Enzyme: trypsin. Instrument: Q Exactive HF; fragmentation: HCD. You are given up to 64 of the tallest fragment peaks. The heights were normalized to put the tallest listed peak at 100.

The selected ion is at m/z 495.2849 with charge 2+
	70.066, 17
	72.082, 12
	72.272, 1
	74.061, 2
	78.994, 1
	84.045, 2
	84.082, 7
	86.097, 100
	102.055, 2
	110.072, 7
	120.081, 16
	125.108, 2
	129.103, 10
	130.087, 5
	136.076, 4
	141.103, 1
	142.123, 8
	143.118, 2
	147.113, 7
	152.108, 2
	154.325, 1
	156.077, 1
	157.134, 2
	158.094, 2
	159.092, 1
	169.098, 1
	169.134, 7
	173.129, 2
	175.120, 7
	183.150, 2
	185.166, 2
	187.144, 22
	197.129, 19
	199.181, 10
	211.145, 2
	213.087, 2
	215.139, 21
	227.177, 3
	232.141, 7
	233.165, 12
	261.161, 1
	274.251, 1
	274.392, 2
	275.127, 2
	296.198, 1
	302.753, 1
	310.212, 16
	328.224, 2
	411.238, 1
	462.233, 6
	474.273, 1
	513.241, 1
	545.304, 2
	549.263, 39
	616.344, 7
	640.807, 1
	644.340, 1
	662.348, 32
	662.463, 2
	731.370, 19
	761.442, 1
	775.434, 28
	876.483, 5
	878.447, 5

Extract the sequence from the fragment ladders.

Converting the precursor at m/z 495.2849 (2+) to neutral mass gives 988.555 Da.

Reading from the C-terminal end, the y series starts at water plus a proton (19.018):
y1 175.120: +156.102 = R
y2 232.141: +57.021 = G
y4 462.233: +230.092 = possibly E + T, or M + V
y5 549.263: +87.030 = S
y6 662.348: +113.085 = L/I
y7 775.434: +113.086 = L/I
y8 876.483: +101.049 = T
Last y -> MH+ (whole peptide): 113.08 = L/I

Reading the b ions from the N-terminus, with a proton (1.007) as the start:
b2 215.139: +214.132 = possibly L/I + T
b3 328.224: +113.085 = L/I

Reading, N- to C-terminus: LTLLS[gap 230.092]GR (unresolved stretches are given as masses). Leu and Ile weigh the same, so both are written L.

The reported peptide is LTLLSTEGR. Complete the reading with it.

- TE: calculated 230.090, observed 230.092
The peptide's calculated mass is 988.555 Da.

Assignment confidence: very high
Peak assignments: 86.097 = immonium L/I | 549.263 = y5 | 662.348 = y6 | 775.434 = y7 | 187.144 = a2 | 215.139 = b2 | 197.129 = b2-H2O | 310.212 = b3-H2O | 199.181 = int LL-CO | 232.141 = y2 | 175.120 = y1 | 462.233 = y4 | 876.483 = y8 | 227.177 = int LL | 84.045 = immonium E-H2O | 74.061 = immonium T | 102.055 = immonium E | 158.094 = y1-NH3 | 328.224 = b3 | 644.340 = y6-H2O